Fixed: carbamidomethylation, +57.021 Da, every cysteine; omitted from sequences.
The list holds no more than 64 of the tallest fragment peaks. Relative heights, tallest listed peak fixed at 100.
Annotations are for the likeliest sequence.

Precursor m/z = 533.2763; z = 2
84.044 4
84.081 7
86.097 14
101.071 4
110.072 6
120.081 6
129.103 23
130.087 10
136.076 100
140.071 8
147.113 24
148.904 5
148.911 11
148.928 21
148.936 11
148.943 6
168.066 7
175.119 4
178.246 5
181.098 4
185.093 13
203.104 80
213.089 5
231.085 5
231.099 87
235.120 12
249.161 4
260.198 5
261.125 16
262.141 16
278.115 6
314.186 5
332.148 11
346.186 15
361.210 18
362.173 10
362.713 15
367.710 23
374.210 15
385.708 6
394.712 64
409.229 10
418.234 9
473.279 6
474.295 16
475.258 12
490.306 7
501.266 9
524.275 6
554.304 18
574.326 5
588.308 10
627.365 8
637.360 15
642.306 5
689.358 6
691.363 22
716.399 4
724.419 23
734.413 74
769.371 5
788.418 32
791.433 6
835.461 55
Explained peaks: E-H2O immonium = 84.044, K-NH3 immonium = 84.081, L/I immonium = 86.097, y1-H2O = 129.103, y1-NH3 = 130.087, Y immonium = 136.076, y1 = 147.113, a2 = 203.104, b2-H2O = 213.089, b2 = 231.099, int PY = 261.125, y2 = 262.141, b3 = 332.148, y3 = 361.210, int TPY = 362.173, y6 2+ = 367.710, int PYI = 374.210, y7-H2O 2+ = 409.229, y7 2+ = 418.234, int PYIV = 473.279, y4 = 474.295, int TPYI = 475.258, parent-H2O 2+ = 524.275, int PYIVD = 588.308, y5 = 637.360, y6-H2O = 716.399, y6 = 734.413, y7 = 835.461
Plausible peptides:
#1 TETPYIVDK [99%]
Chemical formula: C48H76N10O17
Theoretical neutral mass: 1064.5390 Da
Precursor error: -0.9 ppm
Share of listed intensity explained: 63%
Likely co-fragmented peptide: GGYPHFM[Oxidation]LK/2 at m/z 533.26, with y2 = 260.198, b3 = 278.115, y4 = 554.304, y5 = 691.363, y6 = 788.418

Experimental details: The sample derives from Prevotella intermedia ATCC 25611 = DSM 20706. Recorded for this sample: strain: ATCC 25611. Proteins were proteolysed with trypsin. The measurements were made on Orbitrap Fusion Lumos.